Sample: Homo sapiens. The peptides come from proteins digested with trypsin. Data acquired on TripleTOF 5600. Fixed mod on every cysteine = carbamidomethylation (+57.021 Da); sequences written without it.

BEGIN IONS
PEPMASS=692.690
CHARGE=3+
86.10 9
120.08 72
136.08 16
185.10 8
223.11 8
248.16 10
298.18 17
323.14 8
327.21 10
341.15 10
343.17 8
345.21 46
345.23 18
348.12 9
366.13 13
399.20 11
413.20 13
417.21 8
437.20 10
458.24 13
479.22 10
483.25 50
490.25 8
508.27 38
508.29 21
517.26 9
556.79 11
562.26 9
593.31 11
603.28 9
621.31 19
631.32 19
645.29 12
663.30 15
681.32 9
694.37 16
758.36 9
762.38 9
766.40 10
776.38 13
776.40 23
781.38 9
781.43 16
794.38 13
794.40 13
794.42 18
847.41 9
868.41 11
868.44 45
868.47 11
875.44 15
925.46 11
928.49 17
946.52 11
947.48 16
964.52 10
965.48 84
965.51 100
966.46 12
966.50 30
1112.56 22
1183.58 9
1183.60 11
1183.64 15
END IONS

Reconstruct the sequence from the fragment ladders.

The precursor ion at m/z 692.690 carries charge 3+, so its neutral mass is 2075.048 Da.

y-ion ladder, read starting at the C-terminus, from H2O plus a proton (19.018):
y2 248.16: +229.14 = maybe K + T; order not shown
y3 345.21: +97.05 = P
y4 508.27: +163.06 = Y
y6 694.37: +186.10 = maybe S + V; order not shown
y8 868.44: +174.07 = perhaps S + S
y9 965.48: +97.04 = P
y10 1112.56: +147.08 = F
y11 1183.60: +71.04 = A
Subtract the last y ion from the whole peptide (MH+): 892.46 = an unread stretch

b series, reading in from the N-terminus, initial value a proton (1.007):
b ion 366.13: +365.12 = an unread stretch
b ion 479.22: +113.09 = L/I
b ion 681.32: +202.10 = perhaps T + T
b ion 794.40: +113.08 = L/I
b ion 964.52: +170.12 = maybe A + V, or G + L/I; order not shown

Between the cleavages of b 794.40 and y 1183.60, by the precursor mass: 99.06 = V

Sequence with mass gaps: [365.12 Da]L[202.10 Da]LVAFP[174.07 Da][186.10 Da]YP[229.14 Da]. L is written for L/I.

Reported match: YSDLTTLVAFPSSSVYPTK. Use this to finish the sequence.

YSD weighs 365.122, for the gap of 365.12.
TT weighs 202.095, for the gap of 202.10.
SS weighs 174.064, for the gap of 174.07.
SV weighs 186.100, for the gap of 186.10.
TK weighs 229.143, for the gap of 229.14.
The whole peptide comes to 2075.046 Da, against 2075.048 measured.

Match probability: 99%
Peak labels: 248.16 (y2), 345.21 (y3), 508.27 (y4), 694.37 (y6), 868.44 (y8), 965.48 (y9), 483.25 (y9^2+), 1112.56 (y10), 556.79 (y10^2+), 1183.60 (y11), 366.13 (b3), 479.22 (b4), 681.32 (b6), 794.40 (b7), 964.52 (b9), 327.21 (y3-H2O), 947.48 (y9-H2O), 348.12 (b3-H2O), 562.26 (b5-H2O), 663.30 (b6-H2O), 776.38 (b7-H2O), 875.44 (b8-H2O), 223.11 (a2), 766.40 (a7), 86.10 (imm(L/I)), 120.08 (imm(F)), 136.08 (imm(Y))